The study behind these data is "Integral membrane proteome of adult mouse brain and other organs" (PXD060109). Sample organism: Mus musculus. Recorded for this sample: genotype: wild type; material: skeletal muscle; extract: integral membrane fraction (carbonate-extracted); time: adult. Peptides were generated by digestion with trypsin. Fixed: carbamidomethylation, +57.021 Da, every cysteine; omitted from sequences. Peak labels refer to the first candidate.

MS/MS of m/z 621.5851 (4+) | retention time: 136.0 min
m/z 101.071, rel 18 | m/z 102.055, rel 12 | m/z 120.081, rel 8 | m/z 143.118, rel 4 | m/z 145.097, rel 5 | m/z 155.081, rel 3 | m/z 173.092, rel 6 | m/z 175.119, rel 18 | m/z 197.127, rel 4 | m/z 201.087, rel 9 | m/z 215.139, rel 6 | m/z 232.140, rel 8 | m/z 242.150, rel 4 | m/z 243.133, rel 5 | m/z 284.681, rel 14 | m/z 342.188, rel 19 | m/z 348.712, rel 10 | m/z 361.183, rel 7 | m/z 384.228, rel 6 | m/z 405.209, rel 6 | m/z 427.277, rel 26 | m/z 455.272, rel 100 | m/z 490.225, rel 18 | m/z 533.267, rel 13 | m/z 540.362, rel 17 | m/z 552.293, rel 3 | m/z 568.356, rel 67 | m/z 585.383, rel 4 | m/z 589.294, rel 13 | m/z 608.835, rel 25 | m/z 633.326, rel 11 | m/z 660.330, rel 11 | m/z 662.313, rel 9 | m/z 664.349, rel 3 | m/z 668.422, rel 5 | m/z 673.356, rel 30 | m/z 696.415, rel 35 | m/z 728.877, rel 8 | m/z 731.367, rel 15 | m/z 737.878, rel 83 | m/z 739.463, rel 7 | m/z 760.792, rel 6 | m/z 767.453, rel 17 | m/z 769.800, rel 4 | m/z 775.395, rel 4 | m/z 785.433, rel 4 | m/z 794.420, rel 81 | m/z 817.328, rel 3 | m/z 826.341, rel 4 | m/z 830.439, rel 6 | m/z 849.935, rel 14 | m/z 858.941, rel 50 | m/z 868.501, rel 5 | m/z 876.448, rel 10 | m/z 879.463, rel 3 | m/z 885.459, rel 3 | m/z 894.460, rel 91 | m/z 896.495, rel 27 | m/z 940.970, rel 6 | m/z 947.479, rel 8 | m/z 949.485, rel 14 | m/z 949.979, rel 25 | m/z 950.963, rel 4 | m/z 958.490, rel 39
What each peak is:
175.119,y1
405.209,y3
533.267,y4
662.313,y5
775.395,y6
876.448,y7
947.479,y8
552.293,y9^2
608.835,y10^2
673.356,y11^2
737.878,y12^2
794.420,y13^2
858.941,y14^2
894.460,y15^2
958.490,y16^2
342.188,b3
455.272,b4
568.356,b5
284.681,b5^2
696.415,b6
348.712,b6^2
767.453,b7
384.228,b7^2
896.495,b8
664.349,y11-H2O^2
728.877,y12-H2O^2
849.935,y14-H2O^2
885.459,y15-H2O^2
949.485,y16-H2O^2
949.979,y16-NH3^2
879.463,b8-NH3
427.277,a4
540.362,a5
668.422,a6
868.501,a8
145.097,int(AT-CO)
155.081,int(AT-H2O)
173.092,int(AT)
197.127,int(TL-H2O)
201.087,int(AE)
215.139,int(TL)
242.150,int(LQ)
243.133,int(EI)
101.071,Q immonium
102.055,E immonium
Peptide matches:
1) RANLLQAEIEELRATLEQTER	confident
Modified residues: none
Calculated monoisotopic mass: 2482.3140 Da
Precursor error: -1.1 ppm
Explained intensity: 87%
Observed mass: 2482.311 Da